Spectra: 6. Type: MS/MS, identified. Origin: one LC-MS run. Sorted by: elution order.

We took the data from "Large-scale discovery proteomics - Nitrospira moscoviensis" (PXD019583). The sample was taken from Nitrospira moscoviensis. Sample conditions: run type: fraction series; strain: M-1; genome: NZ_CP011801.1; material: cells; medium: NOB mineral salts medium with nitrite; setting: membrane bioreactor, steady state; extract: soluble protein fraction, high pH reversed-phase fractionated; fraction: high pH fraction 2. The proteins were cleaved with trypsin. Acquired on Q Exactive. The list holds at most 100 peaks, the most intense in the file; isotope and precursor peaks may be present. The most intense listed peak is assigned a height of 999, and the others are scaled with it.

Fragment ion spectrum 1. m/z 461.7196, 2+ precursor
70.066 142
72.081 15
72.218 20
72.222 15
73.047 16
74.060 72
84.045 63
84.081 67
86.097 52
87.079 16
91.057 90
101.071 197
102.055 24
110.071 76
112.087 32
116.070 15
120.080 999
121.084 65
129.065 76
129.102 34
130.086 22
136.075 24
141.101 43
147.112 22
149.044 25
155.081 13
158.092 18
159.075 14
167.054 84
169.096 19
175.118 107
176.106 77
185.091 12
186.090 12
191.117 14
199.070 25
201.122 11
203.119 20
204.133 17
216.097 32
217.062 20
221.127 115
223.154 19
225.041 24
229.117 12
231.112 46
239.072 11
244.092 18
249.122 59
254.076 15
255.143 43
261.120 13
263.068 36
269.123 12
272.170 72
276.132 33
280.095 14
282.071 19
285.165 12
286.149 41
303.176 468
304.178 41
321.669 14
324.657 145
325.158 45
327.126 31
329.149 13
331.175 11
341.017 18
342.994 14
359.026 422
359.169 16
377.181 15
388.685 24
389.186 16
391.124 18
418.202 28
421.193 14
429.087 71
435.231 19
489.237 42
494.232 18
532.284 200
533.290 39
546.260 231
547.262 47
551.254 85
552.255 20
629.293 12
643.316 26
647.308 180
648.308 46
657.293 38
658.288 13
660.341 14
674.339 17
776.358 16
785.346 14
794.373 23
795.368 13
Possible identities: {"GAFTGADQR": 0.99}
Neutral mass: 921.425 Da
Matched peaks:
  175.118 y_1
  303.176 y_2
  418.202 y_3
  489.237 y_4
  546.260 y_5
  647.308 y_6
  794.373 y_7
  129.065 b_2
  276.132 b_3
  377.181 b_4
  158.092 y_1-NH3
  285.165 y_2-H2O
  286.149 y_2-NH3
  629.293 y_6-H2O
  776.358 y_7-H2O
  388.685 y_7-H2O++
  359.169 b_4-H2O
  101.071 a_2
  159.075 int. TG
  216.097 int. DQ-CO
  221.127 int. FT-CO
  231.112 int. FT-H2O
  244.092 int. DQ
  249.122 int. FT
  74.060 immonium T
  84.045 immonium Q-NH3
  112.087 immonium R-NH3
  120.080 immonium F
  121.084 immonium F isotope
  304.178 y_2 isotope
  389.186 y_7-H2O++ isotope
  547.262 y_5 isotope
  648.308 y_6 isotope

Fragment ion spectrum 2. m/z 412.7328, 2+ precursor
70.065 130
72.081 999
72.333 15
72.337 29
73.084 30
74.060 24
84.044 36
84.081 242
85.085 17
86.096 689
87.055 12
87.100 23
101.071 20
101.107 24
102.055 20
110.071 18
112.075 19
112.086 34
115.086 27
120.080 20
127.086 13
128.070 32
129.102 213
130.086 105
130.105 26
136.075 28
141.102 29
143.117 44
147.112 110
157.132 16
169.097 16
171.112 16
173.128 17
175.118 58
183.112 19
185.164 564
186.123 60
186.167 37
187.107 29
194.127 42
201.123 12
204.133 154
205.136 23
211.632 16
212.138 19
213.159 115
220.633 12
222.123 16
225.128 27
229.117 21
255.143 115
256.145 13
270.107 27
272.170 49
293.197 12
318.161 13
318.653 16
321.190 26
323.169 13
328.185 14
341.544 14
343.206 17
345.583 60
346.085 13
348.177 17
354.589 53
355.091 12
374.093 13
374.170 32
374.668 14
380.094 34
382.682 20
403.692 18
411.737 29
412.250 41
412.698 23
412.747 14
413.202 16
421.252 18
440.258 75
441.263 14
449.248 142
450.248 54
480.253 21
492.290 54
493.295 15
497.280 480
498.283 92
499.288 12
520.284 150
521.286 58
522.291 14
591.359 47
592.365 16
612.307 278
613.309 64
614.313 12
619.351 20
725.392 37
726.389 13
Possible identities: {"VLDGPAPR": 0.90}
Neutral mass: 823.451 Da
Matched peaks:
  175.118 y_1
  272.170 y_2
  343.206 y_3
  440.258 y_4
  220.633 y_4++
  497.280 y_5
  612.307 y_6
  725.392 y_7
  213.159 b_2
  328.185 b_3
  255.143 y_2-NH3
  480.253 y_5-NH3
  185.164 a_2
  141.102 int. PA-CO
  169.097 int. PA
  201.123 int. LD-CO
  229.117 int. LD
  270.107 int. DGP
  323.169 int. GPAP
  70.065 immonium P
  72.081 immonium V
  86.096 immonium L/I
  112.086 immonium R-NH3
  73.084 immonium V isotope
  87.100 immonium L/I isotope
  186.167 a_2 isotope
  256.145 y_2-NH3 isotope
  441.263 y_4 isotope
  498.283 y_5 isotope
  499.288 y_5 2nd isotope
  613.309 y_6 isotope
  614.313 y_6 2nd isotope
  726.389 y_7 isotope

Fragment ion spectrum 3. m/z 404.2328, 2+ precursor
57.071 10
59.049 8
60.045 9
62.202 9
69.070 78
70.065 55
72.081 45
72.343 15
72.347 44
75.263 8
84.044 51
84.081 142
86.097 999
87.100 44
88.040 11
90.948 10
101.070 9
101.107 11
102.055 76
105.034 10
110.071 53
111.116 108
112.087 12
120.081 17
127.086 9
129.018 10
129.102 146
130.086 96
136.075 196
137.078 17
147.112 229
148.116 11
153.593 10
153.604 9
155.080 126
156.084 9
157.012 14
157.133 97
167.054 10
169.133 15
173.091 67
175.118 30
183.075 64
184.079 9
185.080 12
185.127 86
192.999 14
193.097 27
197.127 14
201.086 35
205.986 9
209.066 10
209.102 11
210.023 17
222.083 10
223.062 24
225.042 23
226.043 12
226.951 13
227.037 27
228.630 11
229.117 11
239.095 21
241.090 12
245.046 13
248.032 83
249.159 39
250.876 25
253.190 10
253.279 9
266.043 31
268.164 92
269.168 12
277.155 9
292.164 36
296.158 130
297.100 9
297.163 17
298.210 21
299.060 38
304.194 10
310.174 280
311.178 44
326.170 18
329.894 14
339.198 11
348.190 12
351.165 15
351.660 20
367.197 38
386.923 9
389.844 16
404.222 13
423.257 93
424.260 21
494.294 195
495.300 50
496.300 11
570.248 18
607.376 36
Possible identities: {"EAIALYK": 0.99}
Neutral mass: 806.451 Da
Matched peaks:
  147.112 y_1
  310.174 y_2
  423.257 y_3
  494.294 y_4
  607.376 y_5
  304.194 y_5++
  201.086 b_2
  129.102 y_1-H2O
  130.086 y_1-NH3
  292.164 y_2-H2O
  183.075 b_2-H2O
  296.158 b_3-H2O
  367.197 b_4-H2O
  102.055 a_1
  173.091 a_2
  157.133 int. AI-CO
  185.127 int. AI
  249.159 int. LY-CO
  277.155 int. LY
  298.210 int. IAL
  348.190 int. ALY
  84.044 immonium E-H2O
  84.081 immonium K-NH3
  86.097 immonium L/I
  101.107 immonium K
  136.075 immonium Y
  87.100 immonium L/I isotope
  137.078 immonium Y isotope
  148.116 y_1 isotope
  184.079 b_2-H2O isotope
  297.163 b_3-H2O isotope
  311.178 y_2 isotope
  424.260 y_3 isotope
  495.300 y_4 isotope
  496.300 y_4 2nd isotope

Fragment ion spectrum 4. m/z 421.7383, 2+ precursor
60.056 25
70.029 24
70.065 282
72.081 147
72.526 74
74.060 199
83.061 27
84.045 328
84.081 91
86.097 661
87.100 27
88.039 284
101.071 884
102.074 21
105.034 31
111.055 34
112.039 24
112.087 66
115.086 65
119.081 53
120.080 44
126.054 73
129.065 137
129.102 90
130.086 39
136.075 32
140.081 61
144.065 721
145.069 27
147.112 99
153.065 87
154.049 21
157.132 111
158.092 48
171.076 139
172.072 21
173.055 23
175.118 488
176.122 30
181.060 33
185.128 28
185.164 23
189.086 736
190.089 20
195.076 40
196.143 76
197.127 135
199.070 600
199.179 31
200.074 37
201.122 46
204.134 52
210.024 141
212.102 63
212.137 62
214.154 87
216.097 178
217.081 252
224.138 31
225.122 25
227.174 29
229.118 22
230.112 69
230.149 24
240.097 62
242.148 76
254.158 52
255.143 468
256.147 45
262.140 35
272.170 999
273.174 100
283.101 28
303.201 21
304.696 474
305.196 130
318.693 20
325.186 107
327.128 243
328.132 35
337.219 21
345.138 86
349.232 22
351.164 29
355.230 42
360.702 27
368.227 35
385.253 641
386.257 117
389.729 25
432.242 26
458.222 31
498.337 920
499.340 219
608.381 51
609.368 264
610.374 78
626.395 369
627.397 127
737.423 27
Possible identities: {"DTQLLPR": 0.99}
Neutral mass: 841.462 Da
Matched peaks:
  175.118 y_1
  272.170 y_2
  385.253 y_3
  498.337 y_4
  626.395 y_5
  217.081 b_2
  345.138 b_3
  458.222 b_4
  158.092 y_1-NH3
  254.158 y_2-H2O
  255.143 y_2-NH3
  368.227 y_3-NH3
  609.368 y_5-NH3
  199.070 b_2-H2O
  327.128 b_3-H2O
  88.039 a_1
  189.086 a_2
  199.179 int. LL-CO
  212.102 int. TQ-H2O
  214.154 int. QL-CO
  227.174 int. LL
  230.112 int. TQ
  242.148 int. QL
  355.230 int. QLL
  70.065 immonium P
  74.060 immonium T
  84.045 immonium Q-NH3
  86.097 immonium L/I
  101.071 immonium Q
  112.087 immonium R-NH3
  87.100 immonium L/I isotope
  102.074 immonium Q isotope
  176.122 y_1 isotope
  190.089 a_2 isotope
  200.074 b_2-H2O isotope
  256.147 y_2-NH3 isotope
  273.174 y_2 isotope
  328.132 b_3-H2O isotope
  386.257 y_3 isotope
  499.340 y_4 isotope
  610.374 y_5-NH3 isotope
  627.397 y_5 isotope

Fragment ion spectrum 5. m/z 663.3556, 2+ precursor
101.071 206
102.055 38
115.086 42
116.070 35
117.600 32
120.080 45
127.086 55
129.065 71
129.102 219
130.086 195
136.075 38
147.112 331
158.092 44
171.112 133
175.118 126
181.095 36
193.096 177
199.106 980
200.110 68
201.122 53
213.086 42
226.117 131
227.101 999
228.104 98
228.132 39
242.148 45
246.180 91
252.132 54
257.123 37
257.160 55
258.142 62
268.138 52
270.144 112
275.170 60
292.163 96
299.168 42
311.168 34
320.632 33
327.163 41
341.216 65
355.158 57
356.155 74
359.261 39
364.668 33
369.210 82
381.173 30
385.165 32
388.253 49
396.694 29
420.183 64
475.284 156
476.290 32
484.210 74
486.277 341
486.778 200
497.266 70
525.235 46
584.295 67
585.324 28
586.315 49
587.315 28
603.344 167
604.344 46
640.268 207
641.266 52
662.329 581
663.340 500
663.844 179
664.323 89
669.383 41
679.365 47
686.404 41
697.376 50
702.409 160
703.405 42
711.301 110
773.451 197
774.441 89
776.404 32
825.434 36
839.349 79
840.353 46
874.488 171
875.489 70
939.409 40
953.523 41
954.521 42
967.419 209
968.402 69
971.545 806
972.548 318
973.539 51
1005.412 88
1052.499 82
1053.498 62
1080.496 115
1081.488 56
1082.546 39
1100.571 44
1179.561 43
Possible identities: {"GAPEPTAVQSLQK": 0.99}
Neutral mass: 1324.697 Da
Matched peaks:
  147.112 y_1
  275.170 y_2
  388.253 y_3
  475.284 y_4
  603.344 y_5
  702.409 y_6
  773.451 y_7
  874.488 y_8
  971.545 y_9
  486.277 y_9++
  129.065 b_2
  226.117 b_3
  355.158 b_4
  129.102 y_1-H2O
  130.086 y_1-NH3
  257.160 y_2-H2O
  258.142 y_2-NH3
  586.315 y_5-NH3
  954.521 y_9-NH3
  101.071 a_2
  327.163 a_4
  252.132 int. PTA-H2O
  270.144 int. PTA
  299.168 int. AVQ
  369.210 int. PTAV
  497.266 int. PTAVQ
  102.055 immonium E
  476.290 y_4 isotope
  486.778 y_9++ isotope
  587.315 y_5-NH3 isotope
  604.344 y_5 isotope
  875.489 y_8 isotope
  972.548 y_9 isotope

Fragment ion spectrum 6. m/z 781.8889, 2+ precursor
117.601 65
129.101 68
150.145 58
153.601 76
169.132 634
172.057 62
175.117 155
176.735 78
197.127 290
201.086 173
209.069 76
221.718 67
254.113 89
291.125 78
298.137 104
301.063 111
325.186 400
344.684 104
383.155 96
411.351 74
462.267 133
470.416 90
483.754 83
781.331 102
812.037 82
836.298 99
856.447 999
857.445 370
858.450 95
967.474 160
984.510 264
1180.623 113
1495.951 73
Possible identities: {"[-17.0265]-QAAEPVQPAPETVSR": 0.90}
Neutral mass: 1561.763 Da
Matched peaks:
  175.117 y_1
  462.267 y_4
  856.447 y_8
  984.510 y_9
  1180.623 y_11
  254.113 b_3
  383.155 b_4
  967.474 y_9-NH3
  483.754 y_9-H2O++
  169.132 int. PV-CO
  197.127 int. PV
  201.086 int. AE
  298.137 int. AEP
  325.186 int. PVQ
  857.445 y_8 isotope
  858.450 y_8 2nd isotope